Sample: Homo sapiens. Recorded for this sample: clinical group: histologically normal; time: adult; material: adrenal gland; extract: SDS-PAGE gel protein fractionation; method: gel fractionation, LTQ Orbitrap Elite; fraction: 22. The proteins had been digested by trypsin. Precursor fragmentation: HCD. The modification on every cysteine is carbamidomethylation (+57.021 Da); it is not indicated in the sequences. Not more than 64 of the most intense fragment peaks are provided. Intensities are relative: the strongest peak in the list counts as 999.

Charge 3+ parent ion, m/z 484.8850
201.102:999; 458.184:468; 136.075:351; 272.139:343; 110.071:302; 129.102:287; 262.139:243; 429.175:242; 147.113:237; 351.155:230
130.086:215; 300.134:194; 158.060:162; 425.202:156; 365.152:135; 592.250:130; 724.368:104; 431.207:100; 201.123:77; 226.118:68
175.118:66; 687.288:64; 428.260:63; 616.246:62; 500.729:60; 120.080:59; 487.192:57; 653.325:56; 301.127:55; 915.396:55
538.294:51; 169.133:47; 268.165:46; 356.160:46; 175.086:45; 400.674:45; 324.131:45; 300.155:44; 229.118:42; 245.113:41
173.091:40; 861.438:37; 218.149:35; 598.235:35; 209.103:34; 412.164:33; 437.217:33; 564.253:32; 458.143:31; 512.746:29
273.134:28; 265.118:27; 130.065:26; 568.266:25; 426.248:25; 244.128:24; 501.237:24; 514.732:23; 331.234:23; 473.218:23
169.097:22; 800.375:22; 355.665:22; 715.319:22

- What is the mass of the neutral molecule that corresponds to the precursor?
  1451.633 Da; that is (m/z − 1.00728) times 3.

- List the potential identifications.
  (ac)-WAEYHADIYDK, 99%

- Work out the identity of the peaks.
  y1+ +K (147.113), y2+ +D (262.139), y3+ +Y (425.202), y4+ +I (538.294), y7++ +HAD (431.207), y8++ +Y (512.746), b2+ +(ac)-WA (300.134), b3+ +E (429.175), b5++ +YH (365.152), b6++ +A (400.674), b7++ +D (458.184), b8++ +I (514.732), y1-H2O+ (129.102), y1-NH3+ (130.086), y2-H2O+ (244.128), y2-NH3+ (245.113), a1+ (201.102), a2+ (272.139), int(DI-CO) (201.123), int(HA) (209.103), int(DI) (229.118), int(YH-CO) (273.134), int(ADI) (300.155), int(YH) (301.127), int(HAD) (324.131), int(HADI) (437.217), int(YHAD) (487.192), imm(H) (110.071), imm(Y) (136.075)

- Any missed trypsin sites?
  Missed sites: 0.